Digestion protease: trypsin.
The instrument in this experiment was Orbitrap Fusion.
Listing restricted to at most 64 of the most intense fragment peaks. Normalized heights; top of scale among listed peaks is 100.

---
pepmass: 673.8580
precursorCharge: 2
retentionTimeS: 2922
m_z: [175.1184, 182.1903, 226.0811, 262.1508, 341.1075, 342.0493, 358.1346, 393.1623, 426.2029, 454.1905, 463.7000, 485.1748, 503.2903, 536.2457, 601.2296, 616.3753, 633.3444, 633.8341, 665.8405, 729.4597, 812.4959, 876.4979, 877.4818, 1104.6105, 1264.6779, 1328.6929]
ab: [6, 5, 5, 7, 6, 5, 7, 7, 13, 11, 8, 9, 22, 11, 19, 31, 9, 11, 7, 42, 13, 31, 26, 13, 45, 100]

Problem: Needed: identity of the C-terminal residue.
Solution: R (arginine).

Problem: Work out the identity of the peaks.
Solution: y1 = 175.12 | y2 = 262.15 | y4 = 503.29 | y5 = 616.38 | y6 = 729.46 | y7 = 876.50 | y9 = 1104.61 | b3 = 358.13 | y7-CH4SO = 812.50 | b2-NH3 = 226.08 | b3-NH3 = 341.11 | b4-NH3 = 454.19 | b5-NH3 = 601.23

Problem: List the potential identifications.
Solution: QNDIM(+15.99)LLQLSR
Match probability: 99%

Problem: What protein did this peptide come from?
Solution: Cathepsin G (CTSG, P08311), residues 106 to 116.

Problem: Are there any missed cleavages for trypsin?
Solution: The peptide contains none.